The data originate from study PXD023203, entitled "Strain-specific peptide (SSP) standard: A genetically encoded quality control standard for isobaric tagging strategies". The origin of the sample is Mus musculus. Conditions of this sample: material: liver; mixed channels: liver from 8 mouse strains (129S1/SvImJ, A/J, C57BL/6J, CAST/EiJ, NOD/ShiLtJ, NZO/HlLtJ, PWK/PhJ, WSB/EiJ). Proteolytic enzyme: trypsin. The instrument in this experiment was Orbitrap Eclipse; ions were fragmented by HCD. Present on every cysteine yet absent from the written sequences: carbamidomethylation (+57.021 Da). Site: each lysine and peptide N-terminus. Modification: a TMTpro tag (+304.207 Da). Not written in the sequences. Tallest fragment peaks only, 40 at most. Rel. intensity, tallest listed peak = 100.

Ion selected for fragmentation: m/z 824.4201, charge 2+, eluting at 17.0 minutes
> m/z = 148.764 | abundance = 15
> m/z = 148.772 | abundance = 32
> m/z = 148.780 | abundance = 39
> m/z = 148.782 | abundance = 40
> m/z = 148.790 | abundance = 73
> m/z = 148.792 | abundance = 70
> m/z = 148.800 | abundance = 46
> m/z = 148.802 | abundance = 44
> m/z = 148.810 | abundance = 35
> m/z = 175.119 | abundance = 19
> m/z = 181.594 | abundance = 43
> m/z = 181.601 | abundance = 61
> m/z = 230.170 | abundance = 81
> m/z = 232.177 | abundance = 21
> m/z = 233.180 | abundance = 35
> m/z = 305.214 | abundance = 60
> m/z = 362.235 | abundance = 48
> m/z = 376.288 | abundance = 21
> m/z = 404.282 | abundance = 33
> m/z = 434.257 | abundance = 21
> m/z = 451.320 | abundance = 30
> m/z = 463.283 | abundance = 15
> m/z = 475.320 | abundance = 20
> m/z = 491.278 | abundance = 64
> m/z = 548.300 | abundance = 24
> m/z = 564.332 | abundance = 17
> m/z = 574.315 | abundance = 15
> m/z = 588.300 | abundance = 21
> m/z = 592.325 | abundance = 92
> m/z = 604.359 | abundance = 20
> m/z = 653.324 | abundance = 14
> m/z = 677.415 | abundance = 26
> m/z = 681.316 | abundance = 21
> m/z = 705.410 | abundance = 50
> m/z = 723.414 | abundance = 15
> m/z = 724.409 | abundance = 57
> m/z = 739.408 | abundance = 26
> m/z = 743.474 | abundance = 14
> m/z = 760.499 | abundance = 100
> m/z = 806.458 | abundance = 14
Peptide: ESCVECQK (prob. 90%)
PTMs: only the fixed ones | Formula: C55[13C]14H116N14[15N]4O23S2 | Theoretical neutral mass: 1646.8253 Da | Error: +0.2 ppm | Matched intensity: 12% | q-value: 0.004 | Protein match: LIM domain and actin-binding protein 1 (Lima1, Q9ERG0) | Position in protein: 386-393 | Protein's organism: Mus musculus | Observed mass: 1646.826 Da | Residues whose order the peaks leave open: S2-C3, V4-E5, C6-Q7
Peak annotations: 451.320 y1 | 739.408 y3 | 434.257 b1 | 681.316 b3 | 653.324 a3 | 305.214 cleaved tag